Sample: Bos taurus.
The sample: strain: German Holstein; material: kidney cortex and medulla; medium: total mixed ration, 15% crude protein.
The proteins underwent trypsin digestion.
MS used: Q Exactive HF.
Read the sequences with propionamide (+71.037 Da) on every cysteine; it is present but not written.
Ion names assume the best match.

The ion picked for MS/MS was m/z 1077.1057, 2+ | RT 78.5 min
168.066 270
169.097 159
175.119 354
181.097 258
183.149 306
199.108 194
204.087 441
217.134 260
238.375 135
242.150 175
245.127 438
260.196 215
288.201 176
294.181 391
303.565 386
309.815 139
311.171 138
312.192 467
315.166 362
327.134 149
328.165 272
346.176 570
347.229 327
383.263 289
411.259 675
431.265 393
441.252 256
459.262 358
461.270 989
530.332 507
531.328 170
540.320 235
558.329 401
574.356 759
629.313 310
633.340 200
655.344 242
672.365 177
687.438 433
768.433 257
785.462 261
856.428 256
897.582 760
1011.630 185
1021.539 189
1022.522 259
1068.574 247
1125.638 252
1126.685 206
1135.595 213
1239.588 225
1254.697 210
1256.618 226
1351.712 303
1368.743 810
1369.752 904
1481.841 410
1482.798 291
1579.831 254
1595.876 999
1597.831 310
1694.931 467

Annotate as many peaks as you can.
y2 +IK (260.20); y3 +S (347.23); y4 +N (461.27); y5 +I (574.36); y6 +L (687.44); y8 +PL (897.58); y9 +N (1011.63); y11 +EN (1254.70); y12 +N (1368.74); y13 +I (1481.84); y14 +N (1595.88); y15 +V (1694.93); b2 +FP (245.13); b3 +T (346.18); b4 +L (459.26); b5 +V (558.33); b6 +N (672.37); b7 +I (785.46); b11 (1256.62); b14 +PLL (1579.83); y12-NH3 (1351.71); b3-H2O (328.17); b4-H2O (441.25); b5-H2O (540.32); b6-NH3 (655.34); b7-NH3 (768.43); b11-NH3 (1239.59); a2 (217.13); a4 (431.27); a5 (530.33); parent-NH3 2+ (1068.57); internal PT-H2O (181.10); internal PT (199.11); internal PTL-H2O (294.18); internal PTL (312.19); internal INS (315.17); internal PTLV (411.26); y12 isotope (1369.75)

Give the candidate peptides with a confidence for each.
FPTLVNINENNPLLINSIK 0.99

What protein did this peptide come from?
NADH-ubiquinone oxidoreductase chain 5 (MT-ND5, P03920), residues 437 to 455; the same sequence is also encoded elsewhere (other genes: 1).

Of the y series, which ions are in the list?
y2, y3, y4, y5, y6, y8, y9, y11, y12, y13, y14 and y15.

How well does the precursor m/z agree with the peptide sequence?
By calculation the m/z is 1077.1019, which means an error of +3.5 ppm.

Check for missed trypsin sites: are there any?
None present.